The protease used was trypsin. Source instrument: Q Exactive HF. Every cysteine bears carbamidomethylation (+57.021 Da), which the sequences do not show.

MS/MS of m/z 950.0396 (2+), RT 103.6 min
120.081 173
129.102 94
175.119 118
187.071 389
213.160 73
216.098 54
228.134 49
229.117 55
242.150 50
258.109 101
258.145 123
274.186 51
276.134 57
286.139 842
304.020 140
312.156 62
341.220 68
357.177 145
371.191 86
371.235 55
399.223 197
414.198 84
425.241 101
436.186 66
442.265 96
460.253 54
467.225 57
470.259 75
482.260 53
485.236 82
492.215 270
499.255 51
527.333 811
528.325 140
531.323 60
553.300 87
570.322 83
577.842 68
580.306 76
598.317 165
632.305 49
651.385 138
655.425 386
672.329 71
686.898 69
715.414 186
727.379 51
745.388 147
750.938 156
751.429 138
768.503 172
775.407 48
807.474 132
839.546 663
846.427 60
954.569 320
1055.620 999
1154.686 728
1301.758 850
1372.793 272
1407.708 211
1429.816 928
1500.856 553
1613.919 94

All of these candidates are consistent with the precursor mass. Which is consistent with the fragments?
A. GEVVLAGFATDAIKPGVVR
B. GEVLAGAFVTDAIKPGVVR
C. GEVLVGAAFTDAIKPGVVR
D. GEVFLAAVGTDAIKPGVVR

Answer: B, GEVLAGAFVTDAIKPGVVR. Series b and y, matched ions: 12 for A, 26 for B, 15 for C and 12 for D.

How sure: firm, 99%
Explained peaks: 120.081 = imm(F); 175.119 = y1+; 187.071 = b2+; 213.160 = int. VL; 229.117 = int. EV; 242.150 = int. LAG; 258.145 = a3+; 274.186 = y2+; 276.134 = int. GAF; 286.139 = b3+; 341.220 = int. VLAG; 399.223 = b4+; 442.265 = a5+; 470.259 = b5+; 527.333 = y5+; 570.322 = a7+; 577.842 = y11++; 580.306 = b7-H2O+; 598.317 = b7+; 651.385 = y12++; 655.425 = y6+; 686.898 = y13++; 715.414 = y14++; 727.379 = b8-H2O+; 745.388 = b8+; 750.938 = y15++; 768.503 = y7+; 807.474 = y16++; 839.546 = y8+; 954.569 = y9+; 1055.620 = y10+; 1154.686 = y11+; 1301.758 = y12+; 1372.793 = y13+; 1429.816 = y14+; 1500.856 = y15+; 1613.919 = y16+